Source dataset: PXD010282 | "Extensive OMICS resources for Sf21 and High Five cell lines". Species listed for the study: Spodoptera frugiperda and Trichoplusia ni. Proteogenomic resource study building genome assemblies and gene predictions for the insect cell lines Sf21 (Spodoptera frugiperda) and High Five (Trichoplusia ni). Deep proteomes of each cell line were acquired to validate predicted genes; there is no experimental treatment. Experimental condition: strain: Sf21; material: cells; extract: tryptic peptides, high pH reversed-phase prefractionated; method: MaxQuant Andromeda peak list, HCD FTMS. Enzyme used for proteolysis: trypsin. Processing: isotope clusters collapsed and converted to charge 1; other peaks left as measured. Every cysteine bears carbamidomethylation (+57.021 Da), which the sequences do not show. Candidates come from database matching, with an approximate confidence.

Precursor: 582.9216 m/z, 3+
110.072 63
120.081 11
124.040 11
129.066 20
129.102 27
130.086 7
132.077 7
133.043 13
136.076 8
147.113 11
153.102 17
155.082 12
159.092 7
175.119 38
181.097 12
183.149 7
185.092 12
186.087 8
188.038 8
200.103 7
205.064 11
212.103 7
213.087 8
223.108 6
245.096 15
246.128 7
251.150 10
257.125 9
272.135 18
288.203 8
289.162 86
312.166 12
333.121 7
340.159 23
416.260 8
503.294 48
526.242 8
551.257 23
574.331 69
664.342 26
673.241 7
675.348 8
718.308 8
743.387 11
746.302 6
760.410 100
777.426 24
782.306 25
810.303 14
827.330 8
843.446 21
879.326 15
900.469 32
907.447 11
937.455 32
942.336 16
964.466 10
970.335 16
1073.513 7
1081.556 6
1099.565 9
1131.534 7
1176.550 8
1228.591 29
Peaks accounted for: y1 at 175.119 | y2 at 289.162 | y4 at 551.257 | y5 at 664.342 | y6 at 777.426 | y7 at 937.455 | y9 at 1131.534 | y10 at 1228.591 | b2 at 245.096 | b6 at 673.241 | b7 at 810.303 | b8 at 970.335 | y2-NH3 at 272.135 | b2-CH4SO at 181.097 | b7-CH4SO at 746.302 | a7 at 782.306 | a8 at 942.336 | int. PG at 155.082 | imm. H at 110.072 | imm. F at 120.081 | imm. C(cam) at 133.043
Match: PM(+15.99)NCPGHCLIFDNR (low); PM(+15.99)NCPGHCLLFDNR (low)
The I/L forms fit the peaks equally well.
Observed mass: 1745.743 Da